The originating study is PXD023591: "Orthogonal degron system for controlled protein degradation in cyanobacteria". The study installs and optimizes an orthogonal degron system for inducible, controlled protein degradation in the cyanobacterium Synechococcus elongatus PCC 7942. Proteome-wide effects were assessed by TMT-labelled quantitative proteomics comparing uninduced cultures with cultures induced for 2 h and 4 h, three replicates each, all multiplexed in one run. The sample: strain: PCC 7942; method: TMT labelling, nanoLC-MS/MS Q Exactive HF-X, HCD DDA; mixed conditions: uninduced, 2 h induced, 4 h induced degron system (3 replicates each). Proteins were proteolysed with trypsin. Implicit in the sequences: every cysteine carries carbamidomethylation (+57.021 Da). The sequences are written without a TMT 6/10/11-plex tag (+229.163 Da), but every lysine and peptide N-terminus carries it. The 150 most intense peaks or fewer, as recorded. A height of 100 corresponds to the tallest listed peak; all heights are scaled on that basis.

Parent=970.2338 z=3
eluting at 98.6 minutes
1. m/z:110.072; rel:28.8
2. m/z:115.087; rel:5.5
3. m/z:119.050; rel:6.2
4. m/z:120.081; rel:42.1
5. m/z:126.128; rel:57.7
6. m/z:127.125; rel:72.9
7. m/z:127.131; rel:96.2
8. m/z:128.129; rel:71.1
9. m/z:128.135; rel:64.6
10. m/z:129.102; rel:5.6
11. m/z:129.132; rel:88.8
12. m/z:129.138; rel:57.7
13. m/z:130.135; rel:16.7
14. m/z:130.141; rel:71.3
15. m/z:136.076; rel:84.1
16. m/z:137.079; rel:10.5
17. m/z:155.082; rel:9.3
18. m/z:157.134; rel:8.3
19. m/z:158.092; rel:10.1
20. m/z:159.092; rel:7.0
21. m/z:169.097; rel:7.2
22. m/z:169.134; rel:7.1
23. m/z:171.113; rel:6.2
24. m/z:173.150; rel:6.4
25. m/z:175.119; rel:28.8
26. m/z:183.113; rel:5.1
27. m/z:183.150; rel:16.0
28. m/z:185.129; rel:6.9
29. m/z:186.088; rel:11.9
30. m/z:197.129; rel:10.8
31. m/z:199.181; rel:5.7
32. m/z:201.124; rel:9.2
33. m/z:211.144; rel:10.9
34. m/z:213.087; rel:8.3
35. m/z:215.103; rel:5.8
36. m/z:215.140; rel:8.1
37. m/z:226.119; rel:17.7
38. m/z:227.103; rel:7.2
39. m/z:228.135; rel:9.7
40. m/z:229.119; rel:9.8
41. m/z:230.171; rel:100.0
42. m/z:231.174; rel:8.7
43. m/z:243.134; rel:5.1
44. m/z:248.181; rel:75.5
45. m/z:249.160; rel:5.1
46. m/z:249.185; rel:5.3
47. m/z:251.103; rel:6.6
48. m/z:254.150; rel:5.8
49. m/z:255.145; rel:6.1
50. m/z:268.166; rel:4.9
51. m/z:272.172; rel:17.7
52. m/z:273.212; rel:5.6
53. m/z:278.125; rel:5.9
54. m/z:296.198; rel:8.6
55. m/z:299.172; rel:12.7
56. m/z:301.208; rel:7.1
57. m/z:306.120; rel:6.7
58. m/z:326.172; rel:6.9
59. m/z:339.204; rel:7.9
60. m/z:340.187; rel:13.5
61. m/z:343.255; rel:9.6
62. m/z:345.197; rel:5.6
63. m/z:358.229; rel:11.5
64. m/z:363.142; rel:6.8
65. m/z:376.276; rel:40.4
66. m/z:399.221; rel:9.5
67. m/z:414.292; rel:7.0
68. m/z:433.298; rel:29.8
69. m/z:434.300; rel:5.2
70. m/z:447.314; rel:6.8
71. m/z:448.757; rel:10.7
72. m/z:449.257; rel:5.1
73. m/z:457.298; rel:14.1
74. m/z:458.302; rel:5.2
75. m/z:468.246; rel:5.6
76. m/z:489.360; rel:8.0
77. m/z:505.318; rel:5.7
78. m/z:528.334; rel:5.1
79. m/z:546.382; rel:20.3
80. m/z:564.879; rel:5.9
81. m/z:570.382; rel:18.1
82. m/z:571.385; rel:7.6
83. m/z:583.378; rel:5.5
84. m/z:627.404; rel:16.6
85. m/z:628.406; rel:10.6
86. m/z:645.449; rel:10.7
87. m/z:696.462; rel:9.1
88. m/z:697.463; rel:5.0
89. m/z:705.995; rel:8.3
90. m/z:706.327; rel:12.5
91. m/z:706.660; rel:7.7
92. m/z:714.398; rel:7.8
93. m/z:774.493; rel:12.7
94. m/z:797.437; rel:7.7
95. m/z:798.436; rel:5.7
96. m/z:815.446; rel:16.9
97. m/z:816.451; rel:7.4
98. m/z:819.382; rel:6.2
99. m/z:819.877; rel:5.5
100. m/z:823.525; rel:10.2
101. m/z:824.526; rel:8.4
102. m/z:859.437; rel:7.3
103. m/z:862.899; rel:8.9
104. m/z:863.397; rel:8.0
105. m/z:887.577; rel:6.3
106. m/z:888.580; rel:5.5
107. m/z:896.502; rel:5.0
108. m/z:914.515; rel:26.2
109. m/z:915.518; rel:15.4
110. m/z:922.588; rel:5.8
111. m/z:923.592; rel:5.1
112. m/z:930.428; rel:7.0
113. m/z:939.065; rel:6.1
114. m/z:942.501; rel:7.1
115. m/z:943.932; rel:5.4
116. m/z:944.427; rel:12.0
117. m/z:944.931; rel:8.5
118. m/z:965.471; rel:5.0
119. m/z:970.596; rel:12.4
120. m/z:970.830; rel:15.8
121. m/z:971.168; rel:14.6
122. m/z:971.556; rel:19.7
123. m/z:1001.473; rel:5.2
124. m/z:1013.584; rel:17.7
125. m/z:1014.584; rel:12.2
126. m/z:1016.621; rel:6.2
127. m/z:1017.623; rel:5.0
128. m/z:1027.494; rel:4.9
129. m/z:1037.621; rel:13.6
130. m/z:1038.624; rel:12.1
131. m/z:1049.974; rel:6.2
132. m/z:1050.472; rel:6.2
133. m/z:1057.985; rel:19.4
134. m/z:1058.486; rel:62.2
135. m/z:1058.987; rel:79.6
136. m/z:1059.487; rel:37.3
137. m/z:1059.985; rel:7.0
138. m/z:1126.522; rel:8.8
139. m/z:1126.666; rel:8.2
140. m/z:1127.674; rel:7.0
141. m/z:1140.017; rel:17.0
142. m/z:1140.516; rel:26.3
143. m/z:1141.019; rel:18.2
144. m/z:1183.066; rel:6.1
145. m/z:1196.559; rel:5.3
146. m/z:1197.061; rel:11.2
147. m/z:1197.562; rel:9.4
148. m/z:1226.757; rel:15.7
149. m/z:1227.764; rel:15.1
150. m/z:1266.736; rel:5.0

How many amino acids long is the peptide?
23 amino acid residues.

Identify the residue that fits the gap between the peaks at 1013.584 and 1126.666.
Spacing 113.082 -> leucine or isoleucine (L/I), residue mass 113.084.

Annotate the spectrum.
376.276: y(1)
433.298: y(2)
546.382: y(3)
645.449: y(4)
774.493: y(5)
887.577: y(6)
1016.621: y(7)
1226.757: y(9)
343.255: b(1)
714.398: b(5)
815.446: b(6)
914.515: b(7)
1013.584: b(8)
1126.666: b(9)
797.437: b(6)-18
896.502: b(7)-18
230.171: whole tag
126.128: reporter
127.125: reporter
127.131: reporter
128.129: reporter
128.135: reporter
129.132: reporter
129.138: reporter
130.135: reporter
130.141: reporter
231.174: whole tag isotope
434.300: y(2) isotope
798.436: b(6)-18 isotope
816.451: b(6) isotope
888.580: y(6) isotope
915.518: b(7) isotope
1014.584: b(8) isotope
1017.623: y(7) isotope
1127.674: b(9) isotope
1227.764: y(9) isotope

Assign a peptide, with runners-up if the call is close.
LEGNATVVLTVNNQPIEIEVLGK (high, 99%)

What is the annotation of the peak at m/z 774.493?
The signal at m/z 774.493 corresponds to y(5), namely the last 5 residues (EVLGK), charge 1+.